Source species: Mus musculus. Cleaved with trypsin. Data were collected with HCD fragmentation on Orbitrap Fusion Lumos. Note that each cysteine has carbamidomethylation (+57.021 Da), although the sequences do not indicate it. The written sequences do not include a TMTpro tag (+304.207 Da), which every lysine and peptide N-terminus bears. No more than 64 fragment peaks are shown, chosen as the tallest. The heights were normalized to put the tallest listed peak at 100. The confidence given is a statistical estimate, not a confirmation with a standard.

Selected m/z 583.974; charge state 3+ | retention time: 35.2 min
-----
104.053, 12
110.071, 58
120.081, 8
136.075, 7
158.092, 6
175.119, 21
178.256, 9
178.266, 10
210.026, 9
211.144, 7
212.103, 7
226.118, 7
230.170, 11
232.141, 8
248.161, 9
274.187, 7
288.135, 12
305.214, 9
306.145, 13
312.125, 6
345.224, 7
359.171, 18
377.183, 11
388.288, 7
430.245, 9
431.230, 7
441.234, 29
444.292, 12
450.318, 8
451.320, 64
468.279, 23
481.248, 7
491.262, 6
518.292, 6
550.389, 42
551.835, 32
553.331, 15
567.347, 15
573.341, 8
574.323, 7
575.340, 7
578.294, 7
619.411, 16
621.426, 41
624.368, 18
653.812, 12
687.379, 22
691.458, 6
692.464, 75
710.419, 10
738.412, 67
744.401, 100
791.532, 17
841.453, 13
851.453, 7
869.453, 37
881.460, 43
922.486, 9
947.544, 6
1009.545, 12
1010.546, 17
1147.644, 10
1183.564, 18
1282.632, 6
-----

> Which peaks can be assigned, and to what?
- y1 +R, 175.119
- y2 +G, 232.141
- y3 +L, 345.224
- y4 +V, 444.292
- y5 +E, 573.341
- y6 +N, 687.379
- y7 +G, 744.401
- y8 +H, 881.460
- y8²⁺, 441.234
- y11 +GNM, 1183.564
- y12 +V, 1282.632
- b1 +Y, 468.279
- b2 +V, 567.347
- b3 +G, 624.368
- b4 +N, 738.412
- b5 +M, 869.453
- b9²⁺, 653.812
- y1-NH3, 158.092
- a4, 710.419
- a5, 841.453
- precursor-NH3³⁺, 578.294
- imm(M), 104.053
- imm(H), 110.071
- imm(Y), 136.075
- tag ion, 305.214

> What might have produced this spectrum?
1. YVGNMHGNEVLGR (prob. 99%)